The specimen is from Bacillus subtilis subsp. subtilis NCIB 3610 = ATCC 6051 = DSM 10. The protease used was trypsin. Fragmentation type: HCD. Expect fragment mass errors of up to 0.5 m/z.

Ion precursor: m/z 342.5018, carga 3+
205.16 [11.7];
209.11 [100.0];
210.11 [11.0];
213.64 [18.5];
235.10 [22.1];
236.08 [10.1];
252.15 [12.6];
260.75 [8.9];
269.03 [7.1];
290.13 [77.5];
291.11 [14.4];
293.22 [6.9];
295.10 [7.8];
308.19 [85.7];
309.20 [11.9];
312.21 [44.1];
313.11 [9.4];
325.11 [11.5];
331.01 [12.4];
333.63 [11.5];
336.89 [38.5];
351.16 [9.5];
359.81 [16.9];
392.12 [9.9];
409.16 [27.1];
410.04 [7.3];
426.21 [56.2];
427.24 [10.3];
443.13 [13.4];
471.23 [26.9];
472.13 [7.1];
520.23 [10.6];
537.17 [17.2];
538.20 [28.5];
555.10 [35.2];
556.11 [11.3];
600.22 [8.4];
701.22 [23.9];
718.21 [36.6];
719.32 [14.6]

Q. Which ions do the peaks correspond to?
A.
y2	312.21
y3	426.21
y3 2+	213.64
y5	718.21
y5 2+	359.81
b2	209.11
b3	308.19
b4	471.23
b5	600.22
y2-NH3	295.10
y4-NH3	538.20
y4-H2O 2+	269.03
b3-H2O	290.13
y6 2+ or y3-NH3	409.16
prec-H2O 3+	336.89
y3 13C	427.24
b4 13C	472.13
y5 13C	719.32

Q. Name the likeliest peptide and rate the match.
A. HAVYENHR, almost certain, 99%

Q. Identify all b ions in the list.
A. b2, b3, b4 and b5.

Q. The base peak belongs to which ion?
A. m/z 209.11 is b2: the first 2 residues (HA), charge 1+.